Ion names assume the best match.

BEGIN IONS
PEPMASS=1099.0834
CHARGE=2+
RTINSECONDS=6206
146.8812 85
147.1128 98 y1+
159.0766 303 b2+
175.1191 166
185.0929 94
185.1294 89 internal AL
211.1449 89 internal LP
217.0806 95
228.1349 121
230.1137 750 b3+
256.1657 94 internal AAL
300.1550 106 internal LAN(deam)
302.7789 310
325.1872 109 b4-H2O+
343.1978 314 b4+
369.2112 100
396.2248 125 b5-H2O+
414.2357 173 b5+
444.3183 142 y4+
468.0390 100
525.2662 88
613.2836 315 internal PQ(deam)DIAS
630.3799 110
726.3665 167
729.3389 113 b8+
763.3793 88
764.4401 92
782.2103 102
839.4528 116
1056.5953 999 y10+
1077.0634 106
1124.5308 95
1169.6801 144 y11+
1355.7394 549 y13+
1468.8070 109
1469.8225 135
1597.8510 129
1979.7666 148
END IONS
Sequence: SAALAN(deam)AELGELPQ(deam)DIASLIAK (95%)
PTMs: deamidation on N6 and deamidation on Q14; Chemical formula: C96H161N23O35; Calculated mass: 2196.1525 Da; Precursor mass error: -0.1 ppm; Intensity explained: 64%; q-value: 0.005; Observed mass: 2196.152 Da; Stretches of unproven order: S1-A2, N6-E8, G10-E11, P13-S18, L19-A21

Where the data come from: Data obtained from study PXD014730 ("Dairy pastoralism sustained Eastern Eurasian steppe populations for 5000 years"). Proteolysis: trypsin. What were the spectra measured on? Q Exactive.